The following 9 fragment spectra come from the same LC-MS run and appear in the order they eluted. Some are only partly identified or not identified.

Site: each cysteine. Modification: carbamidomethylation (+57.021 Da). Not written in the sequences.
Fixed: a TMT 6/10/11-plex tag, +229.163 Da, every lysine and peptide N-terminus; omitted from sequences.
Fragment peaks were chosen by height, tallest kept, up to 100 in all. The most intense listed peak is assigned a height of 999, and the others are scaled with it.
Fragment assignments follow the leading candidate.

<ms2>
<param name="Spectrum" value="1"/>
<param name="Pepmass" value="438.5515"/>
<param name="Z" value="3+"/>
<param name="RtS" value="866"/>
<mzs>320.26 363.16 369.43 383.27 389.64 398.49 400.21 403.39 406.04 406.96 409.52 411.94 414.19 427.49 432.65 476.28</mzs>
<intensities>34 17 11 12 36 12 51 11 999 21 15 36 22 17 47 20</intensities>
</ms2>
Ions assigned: b4-H3PO4++ (320.26), precursor-H3PO4+++ (406.04), b6++ (476.28)
Plausible peptides:
1. RS(ph)PSVDSTR - tentative
2. RSPS(ph)VDSTR - speculative

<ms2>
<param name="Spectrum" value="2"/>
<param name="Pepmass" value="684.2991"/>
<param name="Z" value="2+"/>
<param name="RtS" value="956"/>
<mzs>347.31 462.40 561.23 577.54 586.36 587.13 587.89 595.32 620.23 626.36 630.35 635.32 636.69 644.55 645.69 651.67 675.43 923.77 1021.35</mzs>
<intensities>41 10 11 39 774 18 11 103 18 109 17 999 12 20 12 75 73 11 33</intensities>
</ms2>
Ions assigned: y3+ (347.31), y6-H3PO4+ (630.35), precursor-H3PO4++ (635.32), precursor-H2O++ (675.43), b6+ (1021.35)
Plausible peptides:
1. RS(ph)SS(ph)VDTAR - tentative
2. RSS(ph)S(ph)VDTAR - speculative
3. RS(ph)S(ph)SVDTAR - speculative

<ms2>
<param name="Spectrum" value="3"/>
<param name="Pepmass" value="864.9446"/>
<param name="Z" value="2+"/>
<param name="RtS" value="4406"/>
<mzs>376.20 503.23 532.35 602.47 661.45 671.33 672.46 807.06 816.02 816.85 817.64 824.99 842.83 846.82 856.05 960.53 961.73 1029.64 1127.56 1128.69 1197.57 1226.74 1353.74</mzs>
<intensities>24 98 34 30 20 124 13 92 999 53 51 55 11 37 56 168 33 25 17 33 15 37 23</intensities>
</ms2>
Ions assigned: y1+ (376.20), b3+ (503.23), y3+ (532.35), b4+ (602.47), y4+ (661.45), b5-H3PO4+ (671.33), b5-H3PO4+ isotope (672.46), precursor-H3PO4++ (816.02), precursor-H2O++ (856.05), y7+ (960.53), y7+ isotope (961.73), y8-H3PO4+ (1029.64), y8+ (1127.56), y9-H3PO4+ (1128.69), b9+ (1197.57), y9+ (1226.74), b11+ (1353.74)
Plausible peptides:
1. SADVS(ph)PTTEGVK - good

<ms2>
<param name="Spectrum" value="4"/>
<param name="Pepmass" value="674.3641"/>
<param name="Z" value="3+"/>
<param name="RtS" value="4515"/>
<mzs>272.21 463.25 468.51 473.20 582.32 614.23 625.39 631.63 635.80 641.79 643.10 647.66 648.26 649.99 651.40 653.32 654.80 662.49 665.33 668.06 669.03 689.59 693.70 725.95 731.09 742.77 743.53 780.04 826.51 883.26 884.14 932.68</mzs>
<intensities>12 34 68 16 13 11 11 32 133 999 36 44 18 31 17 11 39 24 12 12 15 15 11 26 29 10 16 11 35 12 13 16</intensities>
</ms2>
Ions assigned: y2+ (463.25), y4++ (468.51), precursor-H3PO4+++ (641.79), y9++ (725.95), b10-H3PO4++ (731.09)
Plausible peptides:
1. SSS(ph)ISSIDKDSK - speculative
2. S(ph)SSISSIDKDSK - speculative
3. SS(ph)SISSIDKDSK - speculative

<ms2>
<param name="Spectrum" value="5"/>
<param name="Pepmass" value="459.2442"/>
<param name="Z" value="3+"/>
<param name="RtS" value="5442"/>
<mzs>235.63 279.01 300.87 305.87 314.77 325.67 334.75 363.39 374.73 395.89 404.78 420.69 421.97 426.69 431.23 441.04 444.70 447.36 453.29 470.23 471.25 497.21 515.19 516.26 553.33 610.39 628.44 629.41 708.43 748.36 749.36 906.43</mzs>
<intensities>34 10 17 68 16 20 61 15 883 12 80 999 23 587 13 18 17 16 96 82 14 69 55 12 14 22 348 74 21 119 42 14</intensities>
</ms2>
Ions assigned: y4++ (235.63), y6-H3PO4++ (325.67), y6++ (374.73), b6-H3PO4++ (404.78), precursor-H3PO4+++ (426.69), y4+ (470.23), y4+ isotope (471.25), b3-H2O+ (497.21), b3+ (515.19), b3+ isotope (516.26), y5-H3PO4+ (553.33), b4-H2O+ (610.39), b4+ (628.44), b4+ isotope (629.41), y6+ (748.36), y6+ isotope (749.36), b6+ (906.43)
Plausible peptides:
1. TPSLPT(ph)PPTR - good

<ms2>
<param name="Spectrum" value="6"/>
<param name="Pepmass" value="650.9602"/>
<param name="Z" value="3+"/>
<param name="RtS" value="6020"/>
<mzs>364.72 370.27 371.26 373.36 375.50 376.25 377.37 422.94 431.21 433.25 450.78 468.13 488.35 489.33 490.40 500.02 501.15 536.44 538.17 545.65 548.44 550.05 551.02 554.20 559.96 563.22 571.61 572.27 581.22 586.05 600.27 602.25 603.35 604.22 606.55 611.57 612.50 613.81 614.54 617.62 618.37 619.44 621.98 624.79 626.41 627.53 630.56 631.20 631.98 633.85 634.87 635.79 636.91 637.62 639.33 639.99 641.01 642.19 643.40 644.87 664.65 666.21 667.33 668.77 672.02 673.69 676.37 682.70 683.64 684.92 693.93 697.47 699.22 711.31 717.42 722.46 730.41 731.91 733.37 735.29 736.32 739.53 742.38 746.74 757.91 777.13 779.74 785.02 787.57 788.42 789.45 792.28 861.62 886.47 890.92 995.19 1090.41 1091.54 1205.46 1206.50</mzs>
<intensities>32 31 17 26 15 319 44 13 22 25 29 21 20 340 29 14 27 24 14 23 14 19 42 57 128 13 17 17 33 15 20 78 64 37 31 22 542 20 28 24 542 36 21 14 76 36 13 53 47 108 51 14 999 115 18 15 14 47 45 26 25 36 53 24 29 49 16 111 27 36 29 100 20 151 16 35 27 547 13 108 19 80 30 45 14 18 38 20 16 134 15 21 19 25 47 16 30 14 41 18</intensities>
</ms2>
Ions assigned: b2-H3PO4+ (370.27), y1+ (376.25), y1+ isotope (377.37), b2+ (468.13), y2+ (489.33), y2+ isotope (490.40), y7++ (559.96), b4+ (666.21), b10-H3PO4++ (682.70), b10++ (731.91), b5-H3PO4+ (735.29), b5-H3PO4+ isotope (736.32), y10++ (742.38), b11++ (788.42), b7+ (1090.41), b7+ isotope (1091.54), b8+ (1205.46), b8+ isotope (1206.50)
Plausible peptides:
1. S(ph)APTS(ph)PCDQELK - good
2. SAPT(ph)S(ph)PCDQELK - speculative

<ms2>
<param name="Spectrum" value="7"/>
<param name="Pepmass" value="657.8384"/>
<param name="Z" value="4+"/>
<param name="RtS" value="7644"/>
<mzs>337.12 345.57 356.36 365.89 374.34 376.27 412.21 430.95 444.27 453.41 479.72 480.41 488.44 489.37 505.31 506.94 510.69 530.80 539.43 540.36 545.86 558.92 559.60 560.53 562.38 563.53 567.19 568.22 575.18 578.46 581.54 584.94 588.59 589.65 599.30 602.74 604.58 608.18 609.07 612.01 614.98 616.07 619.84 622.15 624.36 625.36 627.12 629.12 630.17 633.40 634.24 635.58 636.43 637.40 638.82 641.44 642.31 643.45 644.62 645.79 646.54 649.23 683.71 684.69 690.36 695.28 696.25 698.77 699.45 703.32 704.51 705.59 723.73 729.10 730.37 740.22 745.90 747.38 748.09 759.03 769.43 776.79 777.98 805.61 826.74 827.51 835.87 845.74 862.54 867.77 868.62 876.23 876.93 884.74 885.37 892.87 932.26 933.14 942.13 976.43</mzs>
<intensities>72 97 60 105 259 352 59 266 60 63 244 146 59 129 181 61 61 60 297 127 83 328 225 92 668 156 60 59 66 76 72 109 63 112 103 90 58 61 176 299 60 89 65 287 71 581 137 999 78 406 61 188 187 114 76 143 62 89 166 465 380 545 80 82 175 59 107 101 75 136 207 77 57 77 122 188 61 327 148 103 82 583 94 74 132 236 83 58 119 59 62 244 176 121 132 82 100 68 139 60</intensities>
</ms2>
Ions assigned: y1+ (376.27), y2+ (505.31), y3+ (562.38), y3+ isotope (563.53), precursor-H3PO4++++ (633.40), b12-H2O++ (645.79), y4+ (690.36), b13++ (703.32), y11++ (704.51), y5-NH3+ (730.37), y5+ (747.38), y12++ (748.09), y13++ (776.79), b15++ or b16-H3PO4++ (835.87), y15++ (862.54), b8+ (976.43)
Plausible peptides:
1. SAFTPATATGSSPS(ph)PVLGQGEK - tentative
2. SAFTPATATGSS(ph)PSPVLGQGEK - speculative
3. SAFTPATATGS(ph)SPSPVLGQGEK - speculative

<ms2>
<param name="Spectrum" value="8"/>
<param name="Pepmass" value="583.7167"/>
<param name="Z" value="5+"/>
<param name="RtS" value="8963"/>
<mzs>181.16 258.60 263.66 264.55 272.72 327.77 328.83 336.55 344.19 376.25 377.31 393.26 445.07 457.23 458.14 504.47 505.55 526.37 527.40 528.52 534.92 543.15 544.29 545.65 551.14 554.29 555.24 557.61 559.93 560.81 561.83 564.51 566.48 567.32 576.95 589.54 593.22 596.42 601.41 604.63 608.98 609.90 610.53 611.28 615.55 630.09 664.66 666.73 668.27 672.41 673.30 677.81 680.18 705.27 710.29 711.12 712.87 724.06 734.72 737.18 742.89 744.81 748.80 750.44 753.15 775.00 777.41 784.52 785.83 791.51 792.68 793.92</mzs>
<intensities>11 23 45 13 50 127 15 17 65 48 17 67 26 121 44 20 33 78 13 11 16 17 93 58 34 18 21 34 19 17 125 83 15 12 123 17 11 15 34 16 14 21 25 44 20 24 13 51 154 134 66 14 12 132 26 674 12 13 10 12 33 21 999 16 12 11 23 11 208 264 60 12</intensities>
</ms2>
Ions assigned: b1+ (344.19), y1+ (376.25), y1+ isotope (377.31), b2+ (457.23), b2+ isotope (458.14), b3+ (544.29), y8++ (609.90), b4+ (672.41), b4+ isotope (673.30), y16+++ (711.12), b11++ (742.89), y17+++ or y11-H3PO4++ (748.80), y18+++ (791.51)
Plausible peptides:
1. NLSQIENVHGYVLQSHIS(ph)PLK - fair
2. NLSQIENVHGYVLQS(ph)HISPLK - speculative

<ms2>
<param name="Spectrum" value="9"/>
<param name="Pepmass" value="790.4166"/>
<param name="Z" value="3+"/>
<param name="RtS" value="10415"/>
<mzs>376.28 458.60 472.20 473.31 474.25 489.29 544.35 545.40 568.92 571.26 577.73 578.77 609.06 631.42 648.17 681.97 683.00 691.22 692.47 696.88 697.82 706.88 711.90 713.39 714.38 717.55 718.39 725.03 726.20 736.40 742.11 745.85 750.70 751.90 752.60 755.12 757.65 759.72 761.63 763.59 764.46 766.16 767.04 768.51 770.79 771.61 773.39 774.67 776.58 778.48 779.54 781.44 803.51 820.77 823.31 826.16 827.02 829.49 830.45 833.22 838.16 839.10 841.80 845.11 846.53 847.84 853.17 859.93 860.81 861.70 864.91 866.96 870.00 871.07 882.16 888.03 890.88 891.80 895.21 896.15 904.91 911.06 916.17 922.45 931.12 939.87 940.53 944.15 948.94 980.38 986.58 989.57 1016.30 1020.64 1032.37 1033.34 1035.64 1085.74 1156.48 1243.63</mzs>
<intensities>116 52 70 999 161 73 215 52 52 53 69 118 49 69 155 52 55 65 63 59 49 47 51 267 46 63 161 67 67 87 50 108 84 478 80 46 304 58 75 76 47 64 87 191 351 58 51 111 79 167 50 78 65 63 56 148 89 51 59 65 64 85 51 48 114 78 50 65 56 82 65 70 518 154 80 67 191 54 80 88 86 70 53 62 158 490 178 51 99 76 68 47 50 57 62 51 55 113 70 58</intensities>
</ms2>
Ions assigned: y1+ (376.28), y2+ (473.31), y2+ isotope (474.25), y3+ (544.35), y3+ isotope (545.40), b9++ (578.77), y4+ (631.42), b12-H3PO4++ (713.39), y5+ (718.39), y13-H3PO4++ (751.90), precursor-H3PO4+++ (757.65), y6+ (846.53), b14++ (870.00), b16-H2O++ (939.87), b16++ (948.94), b7+ (986.58), b8+ (1085.74), b10+ (1243.63)
Plausible peptides:
1. VEQALSEVASS(ph)LQSSAPK - fair
2. VEQALSEVAS(ph)SLQSSAPK - speculative

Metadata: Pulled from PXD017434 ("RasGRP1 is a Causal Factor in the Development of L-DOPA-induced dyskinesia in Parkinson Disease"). Taxonomy: Mus musculus. The sample: material: striatum; treatment: L-DOPA; extract: phosphopeptide enrichment (Fe-NTA). Protein digestion was performed with trypsin. Instrument used: Orbitrap Fusion. Fragmentation used: CID. Low-resolution MS/MS; allow 0.5 m/z on fragment masses.